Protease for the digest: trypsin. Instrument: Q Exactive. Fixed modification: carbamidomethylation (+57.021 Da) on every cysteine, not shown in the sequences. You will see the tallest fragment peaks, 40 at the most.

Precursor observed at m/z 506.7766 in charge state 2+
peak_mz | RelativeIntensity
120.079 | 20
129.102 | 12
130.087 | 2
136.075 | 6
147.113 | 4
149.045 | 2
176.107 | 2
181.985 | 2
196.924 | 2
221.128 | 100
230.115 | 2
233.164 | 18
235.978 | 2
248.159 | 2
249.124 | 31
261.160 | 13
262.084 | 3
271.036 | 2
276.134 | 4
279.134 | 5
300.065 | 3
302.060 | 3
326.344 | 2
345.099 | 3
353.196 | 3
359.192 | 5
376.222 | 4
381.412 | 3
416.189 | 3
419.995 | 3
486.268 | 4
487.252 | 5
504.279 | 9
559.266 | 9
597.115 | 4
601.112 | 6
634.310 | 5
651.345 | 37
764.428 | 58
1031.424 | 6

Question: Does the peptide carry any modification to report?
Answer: No modification to report.

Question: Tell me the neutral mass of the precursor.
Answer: The neutral mass is 1011.539 Da, from (m/z − 1.00728) × 2.

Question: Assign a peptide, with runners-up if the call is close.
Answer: TFLFQQTK
Estimated confidence: 0.99
Alternatives: none

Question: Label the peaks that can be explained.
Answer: a2 at 221.128; y6 at 764.428; y5 at 651.345; b2 at 249.124; immonium F at 120.079; internal FL-CO at 233.164; internal FL at 261.160; y1-H2O at 129.102; y4 at 504.279; y4-NH3 at 487.252; y5-NH3 at 634.310; y3-NH3 at 359.192; y3 at 376.222; y4-H2O at 486.268; y1 at 147.113; internal FQ at 276.134; internal QT at 230.115; y2 at 248.159; y1-NH3 at 130.087

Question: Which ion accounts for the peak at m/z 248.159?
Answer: m/z 248.159 corresponds to y2, i.e. the last 2 residues (TK), charge 1+.

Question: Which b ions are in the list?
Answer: b2.

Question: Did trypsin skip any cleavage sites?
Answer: There are none.